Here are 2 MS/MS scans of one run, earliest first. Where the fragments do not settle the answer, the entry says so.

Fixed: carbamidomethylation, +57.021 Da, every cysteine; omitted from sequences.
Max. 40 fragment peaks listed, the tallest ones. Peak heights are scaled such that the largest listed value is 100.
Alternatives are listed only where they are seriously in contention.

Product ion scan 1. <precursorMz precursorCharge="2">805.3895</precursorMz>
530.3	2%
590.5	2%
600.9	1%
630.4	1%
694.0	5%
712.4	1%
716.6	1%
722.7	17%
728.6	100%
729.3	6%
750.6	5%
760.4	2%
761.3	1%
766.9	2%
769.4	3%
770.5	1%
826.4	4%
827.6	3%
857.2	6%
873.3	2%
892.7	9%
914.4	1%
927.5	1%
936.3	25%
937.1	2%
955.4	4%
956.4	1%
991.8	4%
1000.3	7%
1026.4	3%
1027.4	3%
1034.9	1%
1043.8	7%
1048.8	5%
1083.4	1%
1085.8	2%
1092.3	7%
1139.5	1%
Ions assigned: none
Proposed peptides: none found
Precursor neutral mass: 1608.764 Da

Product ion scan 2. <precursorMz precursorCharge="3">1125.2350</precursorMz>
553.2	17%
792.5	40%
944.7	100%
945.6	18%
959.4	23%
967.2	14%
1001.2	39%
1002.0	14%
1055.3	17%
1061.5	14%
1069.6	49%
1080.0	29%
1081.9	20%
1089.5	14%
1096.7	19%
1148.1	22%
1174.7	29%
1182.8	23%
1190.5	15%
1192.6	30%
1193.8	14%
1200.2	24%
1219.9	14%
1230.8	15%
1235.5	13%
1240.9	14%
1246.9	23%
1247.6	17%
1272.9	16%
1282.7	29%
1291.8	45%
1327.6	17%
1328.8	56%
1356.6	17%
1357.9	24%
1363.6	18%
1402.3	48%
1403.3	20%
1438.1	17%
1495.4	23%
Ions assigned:
* 792.5 = y7
* 944.7 = y16^2
* 1001.2 = y17^2 +L
* 1069.6 = y18^2 +H
* 1182.8 = y20^2 +IL
* 1247.6 = y21^2 +E
* 1328.8 = y22^2 +Y
* 1402.3 = y23^2 +F
* 1438.1 = y24^2 +A
* 1291.8 = b21^2
* 553.2 = b5-18
* 1356.6 = b11-17
* 1282.7 = b21-18^2
Proposed peptides: {"EQQNAFYEILHLPNLNEEQRN(deam)GFIQSLK": "75%", "EQQNAFYEILHLPN(deam)LNEEQRNGFIQSLK": "5%"}
Precursor neutral mass: 3372.683 Da

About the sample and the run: Sample organism: Homo sapiens. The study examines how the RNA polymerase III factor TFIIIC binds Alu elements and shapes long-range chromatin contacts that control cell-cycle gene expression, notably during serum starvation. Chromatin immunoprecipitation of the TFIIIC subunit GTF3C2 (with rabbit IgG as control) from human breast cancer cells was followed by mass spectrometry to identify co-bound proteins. Sample details: extract: chromatin immunoprecipitation, on-bead tryptic digest. Cleavage enzyme: trypsin. Instrument and fragmentation method: LTQ Orbitrap Velos, CID. Fragments were measured at unit resolution, so match them within 0.5 m/z.